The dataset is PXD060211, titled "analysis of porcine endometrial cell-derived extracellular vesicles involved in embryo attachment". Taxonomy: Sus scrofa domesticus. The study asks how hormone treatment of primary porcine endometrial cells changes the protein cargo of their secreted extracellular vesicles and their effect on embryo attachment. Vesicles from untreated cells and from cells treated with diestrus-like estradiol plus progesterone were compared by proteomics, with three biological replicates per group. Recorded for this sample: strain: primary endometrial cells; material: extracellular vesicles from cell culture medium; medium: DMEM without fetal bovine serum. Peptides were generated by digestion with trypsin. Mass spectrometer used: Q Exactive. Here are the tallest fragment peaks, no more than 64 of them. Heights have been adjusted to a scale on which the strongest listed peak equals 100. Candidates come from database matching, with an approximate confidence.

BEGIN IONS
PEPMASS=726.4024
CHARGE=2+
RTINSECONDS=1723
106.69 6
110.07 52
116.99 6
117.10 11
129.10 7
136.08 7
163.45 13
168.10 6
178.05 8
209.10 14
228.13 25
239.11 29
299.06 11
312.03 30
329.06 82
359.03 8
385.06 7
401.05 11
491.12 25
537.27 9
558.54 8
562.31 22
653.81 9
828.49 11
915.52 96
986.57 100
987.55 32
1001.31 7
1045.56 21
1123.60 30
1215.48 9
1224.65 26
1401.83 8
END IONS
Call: VQTHASTPAVVVSR, probability 90%
Modified residues: none
Molecular formula: C62H106N20O20
Precursor mass error: +0.7 ppm
Intensity explained: 56%
Bond coverage: 5 of 13
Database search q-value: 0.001
Measured neutral mass: 1450.790 Da
Assignments:
828.49	y8
915.52	y9
986.57	y10
1123.60	y11
562.31	y11 2+
1224.65	y12
228.13	b2
537.27	b5
209.10	internal-HA
239.11	internal-TH
110.07	H immonium